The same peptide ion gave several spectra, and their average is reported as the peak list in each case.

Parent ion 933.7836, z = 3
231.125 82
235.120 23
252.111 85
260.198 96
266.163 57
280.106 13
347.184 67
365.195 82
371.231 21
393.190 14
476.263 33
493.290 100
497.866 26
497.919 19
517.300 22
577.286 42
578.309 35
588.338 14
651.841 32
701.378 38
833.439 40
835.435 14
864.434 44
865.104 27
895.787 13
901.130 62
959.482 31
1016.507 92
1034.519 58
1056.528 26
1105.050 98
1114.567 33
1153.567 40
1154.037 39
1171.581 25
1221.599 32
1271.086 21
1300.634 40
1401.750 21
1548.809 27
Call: KHNLPHNSLNFVFH(ph)GGSGSTAQEIK (confidence 90%)
Modified residues: phosphorylation on H14; Chemical formula: C120H184N37O39P; Monoisotopic mass: 2798.3290 Da; Matched intensity: 60%; Bond coverage: 11 of 24; Protein match: Fructose-bisphosphate aldolase class 2 (fbaA, P0AB71); Residues whose order the peaks leave open: K1-H2, N3-L4, P5-N10, G15-S17, G18-T20, Q22-E23, I24-K25
Peak assignments: y2+ (260.198) | y4+ (517.300) | y5+ (588.338) | y8+ (833.439) | y11+ (1034.519) | y21++ (1154.037) | b2+ (266.163) | b4+ (493.290) | b10++ (578.309) | b11++ (651.841) | b12+ (1401.750) | b12++ (701.378) | b13+ (1548.809) | y3-H2O+ (371.231) | y10-H2O+ (959.482) | y11-H2O+ (1016.507) | b4-NH3+ (476.263) | precursor-H3PO4+++ (901.130) | int. PH (235.120) | int. HN (252.111) | int. HNL (365.195)

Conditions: Sample: Escherichia coli. Frag. method: HCD.